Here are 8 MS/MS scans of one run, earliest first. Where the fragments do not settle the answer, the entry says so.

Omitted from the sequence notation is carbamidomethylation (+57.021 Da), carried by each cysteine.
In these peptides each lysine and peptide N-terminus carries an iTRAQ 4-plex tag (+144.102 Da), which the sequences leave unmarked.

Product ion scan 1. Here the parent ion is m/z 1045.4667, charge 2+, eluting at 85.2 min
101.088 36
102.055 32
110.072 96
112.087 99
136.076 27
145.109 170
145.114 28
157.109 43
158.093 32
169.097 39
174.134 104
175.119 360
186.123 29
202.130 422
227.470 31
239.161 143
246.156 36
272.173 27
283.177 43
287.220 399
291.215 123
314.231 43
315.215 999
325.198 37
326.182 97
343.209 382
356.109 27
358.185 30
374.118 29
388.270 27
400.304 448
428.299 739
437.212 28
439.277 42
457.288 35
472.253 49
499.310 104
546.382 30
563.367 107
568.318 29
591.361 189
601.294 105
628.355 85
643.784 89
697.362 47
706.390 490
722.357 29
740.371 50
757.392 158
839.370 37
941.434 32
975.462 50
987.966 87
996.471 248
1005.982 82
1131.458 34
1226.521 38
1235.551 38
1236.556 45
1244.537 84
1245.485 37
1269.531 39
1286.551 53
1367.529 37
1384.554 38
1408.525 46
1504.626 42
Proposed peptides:
- GLLYDS(ph)SEEDEERPAR: low
- GLLYDSS(ph)EEDEERPAR: low
The peaks do not settle the modification site.
Protein's organism: Mus musculus
Ion assignments (first sequence):
175.119 → y1
246.156 → y2
343.209 → y3
499.310 → y4
628.355 → y5
757.392 → y6
202.130 → b1
315.215 → b2
428.299 → b3
591.361 → b4
706.390 → b5
157.109 → y1-H2O
158.093 → y1-NH3
325.198 → y3-H2O
326.182 → y3-NH3
740.371 → y6-NH3
1286.551 → y11-H3PO4
643.784 → y11-H3PO4++
839.370 → y14-H3PO4++
1235.551 → b10-H3PO4
174.134 → a1
287.220 → a2
400.304 → a3
563.367 → a4
996.471 → precursor-H3PO4++
169.097 → internal-PA
356.109 → internal-EED-H2O
374.118 → internal-EED
102.055 → immonium E
112.087 → immonium R-NH3
136.076 → immonium Y
145.109 → whole tag
1236.556 → b10-H3PO4 isotope

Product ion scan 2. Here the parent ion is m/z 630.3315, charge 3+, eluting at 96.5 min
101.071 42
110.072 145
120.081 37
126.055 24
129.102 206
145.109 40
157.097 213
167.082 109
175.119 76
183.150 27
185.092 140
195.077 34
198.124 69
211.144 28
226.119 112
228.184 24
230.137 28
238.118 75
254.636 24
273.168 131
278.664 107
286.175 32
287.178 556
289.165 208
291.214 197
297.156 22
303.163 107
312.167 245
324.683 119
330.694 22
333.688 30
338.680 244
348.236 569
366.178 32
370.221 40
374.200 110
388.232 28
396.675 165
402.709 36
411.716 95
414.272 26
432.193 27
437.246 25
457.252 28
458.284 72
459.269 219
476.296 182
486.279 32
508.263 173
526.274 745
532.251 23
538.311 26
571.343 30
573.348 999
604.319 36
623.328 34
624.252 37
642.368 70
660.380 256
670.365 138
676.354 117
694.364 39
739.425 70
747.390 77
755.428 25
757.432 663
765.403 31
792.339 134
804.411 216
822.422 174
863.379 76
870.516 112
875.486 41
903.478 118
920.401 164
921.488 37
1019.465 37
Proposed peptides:
- GAPSS(ph)PAAGVLPSPQGK: high
Theoretical neutral mass: 1887.9699 Da | Protein's organism: Mus musculus
Ion assignments:
291.214 → y1
348.236 → y2
476.296 → y3
573.348 → y4
287.178 → y4++
660.380 → y5
330.694 → y5++
757.432 → y6
870.516 → y7
273.168 → b2
370.221 → b3
457.252 → b4
624.252 → b5
792.339 → b7
863.379 → b8
920.401 → b9
1019.465 → b10
458.284 → y3-H2O
459.269 → y3-NH3
230.137 → y3-NH3++
278.664 → y4-NH3++
642.368 → y5-H2O
739.425 → y6-H2O
526.274 → b5-H3PO4
623.328 → b6-H3PO4
694.364 → b7-H3PO4
765.403 → b8-H3PO4
822.422 → b9-H3PO4
921.488 → b10-H3PO4
129.102 → internal-GV-CO
157.097 → internal-GV
167.082 → internal-PS-H2O
183.150 → internal-LP-CO
185.092 → internal-PS
198.124 → internal-PQ-CO
211.144 → internal-LP
226.119 → internal-PQ
297.156 → internal-PAAG
101.071 → immonium Q
145.109 → whole tag

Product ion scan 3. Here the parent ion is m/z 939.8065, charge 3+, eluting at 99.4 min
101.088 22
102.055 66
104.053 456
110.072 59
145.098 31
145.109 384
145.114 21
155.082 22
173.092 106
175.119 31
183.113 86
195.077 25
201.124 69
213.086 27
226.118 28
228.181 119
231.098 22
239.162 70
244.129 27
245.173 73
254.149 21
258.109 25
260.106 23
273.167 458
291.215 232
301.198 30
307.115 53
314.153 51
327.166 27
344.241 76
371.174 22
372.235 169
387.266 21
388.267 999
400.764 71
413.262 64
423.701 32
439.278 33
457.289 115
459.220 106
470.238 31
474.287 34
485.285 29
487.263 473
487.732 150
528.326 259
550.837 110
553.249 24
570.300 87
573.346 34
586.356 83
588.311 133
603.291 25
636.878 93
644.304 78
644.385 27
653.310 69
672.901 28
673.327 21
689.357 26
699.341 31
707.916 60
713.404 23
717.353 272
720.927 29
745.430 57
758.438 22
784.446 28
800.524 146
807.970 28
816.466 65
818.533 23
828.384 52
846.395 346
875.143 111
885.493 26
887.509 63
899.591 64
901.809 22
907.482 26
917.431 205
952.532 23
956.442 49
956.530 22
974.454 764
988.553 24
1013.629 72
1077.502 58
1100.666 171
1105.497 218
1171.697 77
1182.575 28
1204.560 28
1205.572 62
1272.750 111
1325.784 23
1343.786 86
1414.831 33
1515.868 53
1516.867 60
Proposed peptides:
- QVDTEEAGMVTAATASNVKAS(ph)PK: very high
Theoretical neutral mass: 2816.3993 Da | Protein's organism: Mus musculus
Ion assignments:
291.215 → y1
388.267 → y2
273.167 → b1
372.235 → b2
487.263 → b3
588.311 → b4
717.353 → b5
846.395 → b6
917.431 → b7
974.454 → b8
1105.497 → b9
1204.560 → b10
457.289 → y3-H3PO4
528.326 → y4-H3PO4
800.524 → y5-H3PO4
400.764 → y5-H3PO4++
899.591 → y6-H3PO4
1013.629 → y7-H3PO4
1100.666 → y8-H3PO4
550.837 → y8-H3PO4++
1171.697 → y9-H3PO4
586.356 → y9-H3PO4++
1272.750 → y10-H3PO4
636.878 → y10-H3PO4++
1343.786 → y11-H3PO4
1414.831 → y12-H3PO4
707.916 → y12-H3PO4++
1515.868 → y13-H3PO4
758.438 → y13-H3PO4++
807.970 → y14-H3PO4++
470.238 → b3-NH3
570.300 → b4-H2O
699.341 → b5-H2O
828.384 → b6-H2O
956.442 → b8-H2O
245.173 → a1
344.241 → a2
689.357 → a5
1077.502 → a9
145.098 → internal-TA-CO
155.082 → internal-TA-H2O
173.092 → internal-TA
183.113 → internal-VT-H2O
201.124 → internal-VT
213.086 → internal-TE-H2O
226.118 → internal-TAA-H2O
231.098 → internal-TE
244.129 → internal-TAA
258.109 → internal-EAG
260.106 → internal-AGM
573.346 → internal-SNVK
102.055 → immonium E
104.053 → immonium M
145.109 → whole tag
1516.867 → y13-H3PO4 isotope

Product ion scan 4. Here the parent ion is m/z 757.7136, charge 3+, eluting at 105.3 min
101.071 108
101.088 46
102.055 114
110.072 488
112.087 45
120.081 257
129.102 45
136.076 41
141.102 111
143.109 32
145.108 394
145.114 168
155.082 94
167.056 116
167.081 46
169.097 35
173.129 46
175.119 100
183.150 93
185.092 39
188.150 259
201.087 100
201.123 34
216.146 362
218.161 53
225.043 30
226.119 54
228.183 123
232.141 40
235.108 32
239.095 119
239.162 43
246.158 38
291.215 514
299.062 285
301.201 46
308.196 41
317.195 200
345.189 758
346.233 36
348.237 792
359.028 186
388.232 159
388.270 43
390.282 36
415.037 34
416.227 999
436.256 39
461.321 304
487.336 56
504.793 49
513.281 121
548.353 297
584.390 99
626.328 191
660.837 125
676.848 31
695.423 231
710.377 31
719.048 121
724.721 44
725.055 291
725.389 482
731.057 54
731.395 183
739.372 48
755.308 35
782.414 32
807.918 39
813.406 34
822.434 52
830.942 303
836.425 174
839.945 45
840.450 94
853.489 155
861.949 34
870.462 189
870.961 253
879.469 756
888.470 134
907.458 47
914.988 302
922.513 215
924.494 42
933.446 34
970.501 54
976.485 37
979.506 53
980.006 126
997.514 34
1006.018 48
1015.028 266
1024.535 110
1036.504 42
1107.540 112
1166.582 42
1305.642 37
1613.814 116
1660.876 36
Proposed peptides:
- AEAPPLQREDS(ph)GTFSLGK: very high
Theoretical neutral mass: 2270.1188 Da | Protein's organism: Mus musculus
Ion assignments:
291.215 → y1
348.237 → y2
461.321 → y3
548.353 → y4
695.423 → y5
853.489 → y7
216.146 → b1
345.189 → b2
416.227 → b3
513.281 → b4
626.328 → b10++
922.513 → y8-H3PO4
1166.582 → y10-H3PO4
782.414 → y13-H3PO4++
1660.876 → y14-H3PO4
830.942 → y14-H3PO4++
879.469 → y15-H3PO4++
914.988 → y16-H3PO4++
979.506 → y17-H3PO4++
660.837 → b11-H3PO4++
813.406 → b14-H3PO4++
188.150 → a1
317.195 → a2
388.232 → a3
725.055 → precursor-H3PO4+++
141.102 → internal-AP-CO
169.097 → internal-AP
173.129 → internal-SL-CO
201.087 → internal-EA
201.123 → internal-SL
235.108 → internal-FS
308.196 → internal-PPL
436.256 → internal-PPLQ
739.372 → internal-PLQRED
101.071 → immonium Q
102.055 → immonium E
112.087 → immonium R-NH3
120.081 → immonium F
145.108 → whole tag
725.389 → precursor-H3PO4+++ isotope

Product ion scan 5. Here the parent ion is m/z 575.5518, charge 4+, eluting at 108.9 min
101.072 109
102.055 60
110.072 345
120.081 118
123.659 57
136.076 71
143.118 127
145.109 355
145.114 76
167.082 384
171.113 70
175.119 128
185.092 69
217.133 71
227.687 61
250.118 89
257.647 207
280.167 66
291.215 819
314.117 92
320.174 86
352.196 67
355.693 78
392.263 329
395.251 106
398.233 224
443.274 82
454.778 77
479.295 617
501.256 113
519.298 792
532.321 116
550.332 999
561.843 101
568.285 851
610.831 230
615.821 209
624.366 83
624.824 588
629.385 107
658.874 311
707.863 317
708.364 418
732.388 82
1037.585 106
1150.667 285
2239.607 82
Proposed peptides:
- LSRQPS(ph)IELPSM(ox)AVASTK: high
Theoretical neutral mass: 2298.1898 Da | Protein's organism: Mus musculus
Ion assignments:
291.215 → y1
392.263 → y2
479.295 → y3
550.332 → y4
629.385 → b4
568.285 → b8++
624.824 → b9++
532.321 → y4-H2O
398.233 → b6-H3PO4++
454.778 → b7-H3PO4++
1037.585 → b8-H3PO4
519.298 → b8-H3PO4++
1150.667 → b9-H3PO4
615.821 → b9-H2O++
624.366 → b10-H3PO4++
707.863 → b11-H2O++
143.118 → internal-AV-CO
167.082 → internal-PS-H2O
171.113 → internal-AV
185.092 → internal-PS
101.072 → immonium Q
102.055 → immonium E
145.109 → whole tag
708.364 → b11-H2O++ isotope

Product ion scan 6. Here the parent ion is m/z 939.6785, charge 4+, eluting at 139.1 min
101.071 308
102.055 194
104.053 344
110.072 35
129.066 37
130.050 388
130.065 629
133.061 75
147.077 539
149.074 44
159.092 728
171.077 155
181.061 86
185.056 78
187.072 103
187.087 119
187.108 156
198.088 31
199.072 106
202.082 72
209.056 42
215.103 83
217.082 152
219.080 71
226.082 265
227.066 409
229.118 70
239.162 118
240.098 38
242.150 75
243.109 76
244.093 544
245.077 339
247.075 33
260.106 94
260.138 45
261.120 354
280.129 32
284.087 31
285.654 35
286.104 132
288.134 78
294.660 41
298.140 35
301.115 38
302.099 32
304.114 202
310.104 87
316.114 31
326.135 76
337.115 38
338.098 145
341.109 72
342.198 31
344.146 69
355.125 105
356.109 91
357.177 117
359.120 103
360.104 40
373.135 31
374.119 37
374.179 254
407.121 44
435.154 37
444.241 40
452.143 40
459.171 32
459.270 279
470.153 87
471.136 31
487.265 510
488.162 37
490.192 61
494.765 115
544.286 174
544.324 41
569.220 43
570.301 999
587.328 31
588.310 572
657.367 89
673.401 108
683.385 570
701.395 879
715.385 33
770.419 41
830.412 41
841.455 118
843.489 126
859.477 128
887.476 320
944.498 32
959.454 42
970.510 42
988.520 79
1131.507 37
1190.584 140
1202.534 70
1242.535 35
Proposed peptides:
- DNLTLWTSDM(ox)QGDGEEQNKEALQDVEDENQ: high
Theoretical neutral mass: 3754.6632 Da | Protein's organism: Mus musculus
Ion assignments:
147.077 → y1
261.120 → y2
260.138 → b1
374.179 → b2
487.265 → b3
588.310 → b4
701.395 → b5
887.476 → b6
988.520 → b7
1190.584 → b9
129.066 → y1-H2O
130.050 → y1-NH3
243.109 → y2-H2O
244.093 → y2-NH3
373.135 → y3-NH3
488.162 → y4-NH3
570.301 → b4-H2O
683.385 → b5-H2O
970.510 → b7-H2O
459.270 → a3
673.401 → a5
859.477 → a6
187.072 → internal-GE
187.108 → internal-DV-CO
215.103 → internal-DV
217.082 → internal-ED-CO
227.066 → internal-ED-H2O
229.118 → internal-VE
242.150 → internal-LQ
245.077 → internal-ED
284.087 → internal-DGE-H2O
286.104 → internal-TSD-H2O
288.134 → internal-WT
301.115 → internal-QGD
302.099 → internal-DGE
304.114 → internal-TSD
316.114 → internal-GEE
326.135 → internal-DVE-H2O
341.109 → internal-DEN-H2O
344.146 → internal-DVE
356.109 → internal-EDE-H2O
357.177 → internal-LQD
359.120 → internal-DEN
374.119 → internal-EDE
459.171 → internal-DVED
490.192 → internal-WTSD
587.328 → internal-NKEA
101.071 → immonium Q
102.055 → immonium E
104.053 → immonium M
159.092 → immonium W

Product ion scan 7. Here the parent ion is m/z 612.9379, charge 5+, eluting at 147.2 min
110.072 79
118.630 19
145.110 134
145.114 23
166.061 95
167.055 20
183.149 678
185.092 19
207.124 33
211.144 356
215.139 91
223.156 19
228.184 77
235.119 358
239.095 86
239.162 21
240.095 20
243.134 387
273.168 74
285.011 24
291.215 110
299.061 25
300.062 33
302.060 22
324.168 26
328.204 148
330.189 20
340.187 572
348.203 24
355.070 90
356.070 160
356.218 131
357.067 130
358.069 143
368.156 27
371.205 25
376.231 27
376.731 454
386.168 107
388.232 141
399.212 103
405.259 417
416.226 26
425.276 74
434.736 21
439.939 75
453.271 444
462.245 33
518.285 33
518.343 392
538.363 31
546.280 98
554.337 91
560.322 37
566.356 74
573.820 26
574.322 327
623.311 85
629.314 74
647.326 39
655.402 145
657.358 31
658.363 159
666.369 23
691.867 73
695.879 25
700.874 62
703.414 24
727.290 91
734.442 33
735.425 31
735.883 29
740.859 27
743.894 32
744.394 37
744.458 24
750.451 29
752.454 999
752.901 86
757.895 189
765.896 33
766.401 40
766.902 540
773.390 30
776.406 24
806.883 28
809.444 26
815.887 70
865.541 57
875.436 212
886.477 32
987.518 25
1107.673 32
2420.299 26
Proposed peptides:
- QGS(ph)FTIDKPSSNIPIELIPHINK: very high
Theoretical neutral mass: 3059.6422 Da | Protein's organism: Mus musculus
Ion assignments:
291.215 → y1
405.259 → y2
518.343 → y3
655.402 → y4
328.204 → y4++
752.454 → y5
376.731 → y5++
865.541 → y6
1107.673 → y8
554.337 → y8++
439.939 → y10+++
273.168 → b1
330.189 → b2
623.311 → b8++
815.887 → b12++
388.232 → y2-NH3
735.425 → y5-NH3
399.212 → b3-H3PO4
546.280 → b4-H3PO4
647.326 → b5-H3PO4
727.290 → b5-H2O
875.436 → b7-H3PO4
574.322 → b8-H3PO4++
666.369 → b10-H3PO4++
766.902 → b12-H3PO4++
806.883 → b12-H2O++
183.149 → internal-IP-CO
185.092 → internal-PS
207.124 → internal-PH-CO
211.144 → internal-IP
215.139 → internal-TI
235.119 → internal-PH
243.134 → internal-IE
340.187 → internal-PIE
348.203 → internal-IPH
356.218 → internal-IEL
386.168 → internal-PSSN
453.271 → internal-IPIE
462.245 → internal-PHIN
566.356 → internal-PIELI
110.072 → immonium H
145.110 → whole tag

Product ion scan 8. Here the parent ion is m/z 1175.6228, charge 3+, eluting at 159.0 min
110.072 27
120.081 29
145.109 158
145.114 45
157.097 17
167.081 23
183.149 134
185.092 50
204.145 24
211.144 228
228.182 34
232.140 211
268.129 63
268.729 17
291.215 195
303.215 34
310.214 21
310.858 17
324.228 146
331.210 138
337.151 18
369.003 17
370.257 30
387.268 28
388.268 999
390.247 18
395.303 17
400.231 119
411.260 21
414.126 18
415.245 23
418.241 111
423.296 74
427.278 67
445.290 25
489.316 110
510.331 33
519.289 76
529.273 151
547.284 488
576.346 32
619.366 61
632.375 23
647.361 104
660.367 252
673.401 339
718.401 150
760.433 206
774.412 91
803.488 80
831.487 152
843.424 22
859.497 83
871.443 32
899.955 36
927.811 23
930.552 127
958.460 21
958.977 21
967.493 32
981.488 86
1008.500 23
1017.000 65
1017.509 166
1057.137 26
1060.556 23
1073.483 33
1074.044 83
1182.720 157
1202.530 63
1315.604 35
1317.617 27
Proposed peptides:
- SVSEINS(ph)DDELPGKGYALVPIIVSPSTPK: very high
Theoretical neutral mass: 3523.8428 Da | Protein's organism: Mus musculus
Ion assignments:
291.215 → y1
388.268 → y2
489.316 → y3
576.346 → y4
673.401 → y5
760.433 → y6
859.497 → y7
1182.720 → y10
232.140 → b1
331.210 → b2
418.241 → b3
547.284 → b4
660.367 → b5
774.412 → b6
370.257 → y2-H2O
400.231 → b3-H2O
529.273 → b4-H2O
958.460 → b8-H3PO4
1073.483 → b9-H3PO4
1202.530 → b10-H3PO4
1315.604 → b11-H3PO4
871.443 → b14-H3PO4++
899.955 → b15-H3PO4++
981.488 → b16-H3PO4++
1017.000 → b17-H3PO4++
204.145 → a1
303.215 → a2
390.247 → a3
519.289 → a4
632.375 → a5
157.097 → internal-SP-CO
167.081 → internal-SP-H2O
183.149 → internal-LP-CO
185.092 → internal-SP
211.144 → internal-LP
310.214 → internal-LVP
324.228 → internal-PII
423.296 → internal-LVPI
427.278 → internal-PGK
510.331 → internal-PIIVS
647.361 → internal-PGKGY
718.401 → internal-PGKGYA
145.109 → whole tag

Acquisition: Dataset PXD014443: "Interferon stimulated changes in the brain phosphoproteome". The sample was prepared from Mus musculus. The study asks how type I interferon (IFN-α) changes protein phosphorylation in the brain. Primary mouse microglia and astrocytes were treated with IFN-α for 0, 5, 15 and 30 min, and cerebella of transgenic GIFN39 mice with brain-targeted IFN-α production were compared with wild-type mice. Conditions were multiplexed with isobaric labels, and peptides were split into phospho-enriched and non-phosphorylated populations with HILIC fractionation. The sample: material: primary astrocytes; extract: singly phosphorylated peptides; fraction: 2. Cleaved with trypsin. Measured on Q Exactive.